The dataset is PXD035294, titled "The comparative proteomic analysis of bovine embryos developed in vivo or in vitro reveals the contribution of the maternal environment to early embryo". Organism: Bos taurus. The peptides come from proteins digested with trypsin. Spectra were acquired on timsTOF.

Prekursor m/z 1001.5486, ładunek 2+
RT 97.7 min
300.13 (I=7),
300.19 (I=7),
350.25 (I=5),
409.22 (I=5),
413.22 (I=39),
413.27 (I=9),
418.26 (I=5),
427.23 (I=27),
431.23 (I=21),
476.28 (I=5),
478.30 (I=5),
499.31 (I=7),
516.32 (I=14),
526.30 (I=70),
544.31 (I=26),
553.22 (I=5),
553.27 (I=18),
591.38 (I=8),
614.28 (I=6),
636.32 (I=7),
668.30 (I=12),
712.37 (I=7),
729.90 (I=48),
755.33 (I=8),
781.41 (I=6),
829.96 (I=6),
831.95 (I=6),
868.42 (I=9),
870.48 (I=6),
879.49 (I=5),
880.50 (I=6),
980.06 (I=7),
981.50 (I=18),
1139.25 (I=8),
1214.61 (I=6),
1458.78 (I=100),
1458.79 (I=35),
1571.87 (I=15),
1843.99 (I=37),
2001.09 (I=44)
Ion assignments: {"b5-H2O": 526.30, "y14 2+": 729.90, "b4-H2O": 413.22, "y14": 1458.79, "b5": 544.31, "b4": 431.23, "y5": 553.27, "y9": 981.50, "y15": 1571.87, "a5": 516.32, "y6": 668.30, "y8": 868.42, "y7": 755.33, "internal PGPILL": 591.38, "internal IVS": 300.19, "y16 2+": 829.96, "y17-H2O 2+": 870.48, "y17 2+": 879.49, "y3": 409.22, "internal PGPIL": 478.30}
Leading candidate: MIVSLPGPILLLSDGSSFR
ID confidence: 99%
Formula: C91H152N22O26S
Monoisotopic mass: 2001.0969 Da
Share of listed intensity explained: 55%
Backbone bonds with an ion: 10 of 18
Protein match: Zona pellucida sperm-binding protein 2 (ZP2, Q9BH10)
Species: Bos taurus
Neutral mass: 2001.083 Da
Order not shown by the fragments: M1-I2, P6-L10, G15-S16, S17-R19